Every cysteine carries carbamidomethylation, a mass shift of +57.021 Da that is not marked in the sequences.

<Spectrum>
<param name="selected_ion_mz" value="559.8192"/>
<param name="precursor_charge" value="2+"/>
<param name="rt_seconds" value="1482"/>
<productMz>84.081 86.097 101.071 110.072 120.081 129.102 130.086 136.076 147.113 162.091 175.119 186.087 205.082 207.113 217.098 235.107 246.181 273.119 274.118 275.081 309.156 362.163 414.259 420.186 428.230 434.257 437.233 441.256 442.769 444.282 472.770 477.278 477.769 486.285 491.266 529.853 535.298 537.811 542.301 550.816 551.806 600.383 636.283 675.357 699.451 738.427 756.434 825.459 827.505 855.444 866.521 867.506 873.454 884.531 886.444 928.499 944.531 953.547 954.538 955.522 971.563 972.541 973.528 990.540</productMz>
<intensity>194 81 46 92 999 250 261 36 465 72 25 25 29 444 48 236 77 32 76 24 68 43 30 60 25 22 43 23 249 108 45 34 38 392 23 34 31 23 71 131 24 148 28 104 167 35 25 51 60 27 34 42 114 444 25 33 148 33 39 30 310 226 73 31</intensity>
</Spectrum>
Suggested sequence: FSGQVRPTVK
Probability: 99%
Modifications: none | Formula: C50H83N15O14 | Monoisotopic mass: 1117.6244 Da | Error: -0.5 ppm | Intensity explained: 80% | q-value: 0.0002 | Protein match: 3-hydroxydecanoyl-[acyl-carrier-protein] dehydratase (fabA, A0ABX6EIX5) | Position in protein: 114-123 | Precursor neutral mass: 1117.624 Da
Peak identities:
| m/z | ion |
|---|---|
| 84.081 | K-NH3 immonium |
| 101.071 | Q immonium |
| 120.081 | F immonium |
| 129.102 | y1-H2O |
| 130.086 | y1-NH3 |
| 147.113 | y1 |
| 186.087 | internal GQ |
| 207.113 | a2 |
| 217.098 | b2-H2O |
| 235.107 | b2 |
| 246.181 | y2 |
| 273.119 | internal SGQ |
| 274.118 | b3-H2O |
| 414.259 | y7^2 |
| 420.186 | b4 |
| 428.230 | b8-H2O^2 |
| 434.257 | y8-NH3^2 |
| 437.233 | b8^2 |
| 441.256 | internal GQVR |
| 442.769 | y8^2 |
| 444.282 | y4 |
| 477.278 | y9-H2O^2 |
| 486.285 | y9^2 |
| 550.816 | parent-H2O^2 |
| 600.383 | y5 |
| 675.357 | b6 |
| 699.451 | y6 |
| 827.505 | y7 |
| 855.444 | b8-H2O |
| 866.521 | y8-H2O |
| 867.506 | y8-NH3 |
| 873.454 | b8 |
| 884.531 | y8 |
| 953.547 | y9-H2O |
| 954.538 | y9-NH3 |
| 971.563 | y9 |

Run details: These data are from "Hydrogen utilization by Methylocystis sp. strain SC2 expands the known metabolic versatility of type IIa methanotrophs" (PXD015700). Taxonomy: Methylocystis hydrogenophila. The sample: strain: SC2; material: cells. Proteolytic enzyme: trypsin. Note that the instrument was Q Exactive.